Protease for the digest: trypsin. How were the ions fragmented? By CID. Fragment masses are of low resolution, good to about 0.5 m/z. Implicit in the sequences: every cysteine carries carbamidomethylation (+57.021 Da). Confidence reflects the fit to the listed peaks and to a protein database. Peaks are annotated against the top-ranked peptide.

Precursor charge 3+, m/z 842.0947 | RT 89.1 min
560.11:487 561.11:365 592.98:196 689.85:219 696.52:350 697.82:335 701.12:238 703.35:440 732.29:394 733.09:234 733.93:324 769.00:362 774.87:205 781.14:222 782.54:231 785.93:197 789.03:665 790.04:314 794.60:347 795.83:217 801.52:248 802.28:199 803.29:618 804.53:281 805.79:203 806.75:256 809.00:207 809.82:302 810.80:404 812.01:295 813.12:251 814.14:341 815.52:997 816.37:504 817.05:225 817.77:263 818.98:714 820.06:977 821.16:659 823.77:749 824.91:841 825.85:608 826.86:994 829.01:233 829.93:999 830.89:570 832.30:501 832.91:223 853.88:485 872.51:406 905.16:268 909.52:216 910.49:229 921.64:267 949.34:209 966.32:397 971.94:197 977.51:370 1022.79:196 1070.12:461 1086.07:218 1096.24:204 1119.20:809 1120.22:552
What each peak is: b12++ at 703.35 | y13++ at 732.29 | y14++ at 789.03 | y15++ at 853.88
Candidates, best first:
* SDYQVIIELACIPSAEEQLAFK - 90%
Modifications: only the fixed ones | Precursor error: +2.2 ppm